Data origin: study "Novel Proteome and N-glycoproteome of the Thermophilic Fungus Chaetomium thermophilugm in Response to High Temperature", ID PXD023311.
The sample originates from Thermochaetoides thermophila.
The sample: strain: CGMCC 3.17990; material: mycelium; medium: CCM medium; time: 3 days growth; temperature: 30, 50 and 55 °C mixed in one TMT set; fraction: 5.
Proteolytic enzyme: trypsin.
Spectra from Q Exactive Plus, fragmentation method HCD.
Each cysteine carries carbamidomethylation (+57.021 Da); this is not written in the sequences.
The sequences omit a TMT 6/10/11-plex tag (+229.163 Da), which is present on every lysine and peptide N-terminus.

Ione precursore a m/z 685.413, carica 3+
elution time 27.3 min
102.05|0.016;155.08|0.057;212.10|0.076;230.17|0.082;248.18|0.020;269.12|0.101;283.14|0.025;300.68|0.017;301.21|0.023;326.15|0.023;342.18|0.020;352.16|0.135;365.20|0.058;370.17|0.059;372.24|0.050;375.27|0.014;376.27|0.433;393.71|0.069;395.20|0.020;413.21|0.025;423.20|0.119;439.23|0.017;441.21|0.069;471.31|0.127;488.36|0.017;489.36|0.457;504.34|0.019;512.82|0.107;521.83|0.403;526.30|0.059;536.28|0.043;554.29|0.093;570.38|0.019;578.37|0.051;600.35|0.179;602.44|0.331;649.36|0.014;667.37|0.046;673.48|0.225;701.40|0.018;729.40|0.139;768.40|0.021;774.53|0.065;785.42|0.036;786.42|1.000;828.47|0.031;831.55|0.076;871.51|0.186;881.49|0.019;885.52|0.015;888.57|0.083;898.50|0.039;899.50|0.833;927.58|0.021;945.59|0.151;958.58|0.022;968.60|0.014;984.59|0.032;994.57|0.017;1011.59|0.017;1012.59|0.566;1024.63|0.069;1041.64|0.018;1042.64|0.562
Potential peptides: {"AAVEEGILPGGGTALIK": "99%"}
Modifications: only the fixed ones; Intensity explained: 86%; Backbone bonds with an ion: 16 of 16; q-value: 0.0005; Taxon: Chaetomium thermophilum; Measured neutral mass: 2053.217 Da
Explained peaks:
102.05|0.016 imm(E);155.08|0.057 int(PG);212.10|0.076 int(PGG);230.17|0.082 tag ion;248.18|0.020 n/a;269.12|0.101 int(PGGG);283.14|0.025 n/a;300.68|0.017 n/a;301.21|0.023 b1;326.15|0.023 n/a;342.18|0.020 n/a;352.16|0.135 n/a;365.20|0.058 n/a;370.17|0.059 int(PGGGT);372.24|0.050 b2;375.27|0.014 n/a;376.27|0.433 y1;393.71|0.069 n/a;395.20|0.020 n/a;413.21|0.025 n/a;423.20|0.119 n/a;439.23|0.017 n/a;441.21|0.069 int(PGGGTA);471.31|0.127 b3;488.36|0.017 n/a;489.36|0.457 y2;504.34|0.019 n/a;512.82|0.107 y9-18(2+);521.83|0.403 y9(2+);526.30|0.059 n/a;536.28|0.043 n/a;554.29|0.093 n/a;570.38|0.019 n/a;578.37|0.051 y10(2+);600.35|0.179 b4;602.44|0.331 y3;649.36|0.014 n/a;667.37|0.046 n/a;673.48|0.225 y4;701.40|0.018 a5;729.40|0.139 b5;768.40|0.021 b6-18;774.53|0.065 y5;785.42|0.036 n/a;786.42|1.000 b6;828.47|0.031 n/a;831.55|0.076 y6;871.51|0.186 a7;881.49|0.019 b7-18;885.52|0.015 n/a;888.57|0.083 y7;898.50|0.039 n/a;899.50|0.833 b7;927.58|0.021 y8-18;945.59|0.151 y8;958.58|0.022 n/a;968.60|0.014 n/a;984.59|0.032 a8;994.57|0.017 b8-18;1011.59|0.017 n/a;1012.59|0.566 b8;1024.63|0.069 y9-18;1041.64|0.018 n/a;1042.64|0.562 y9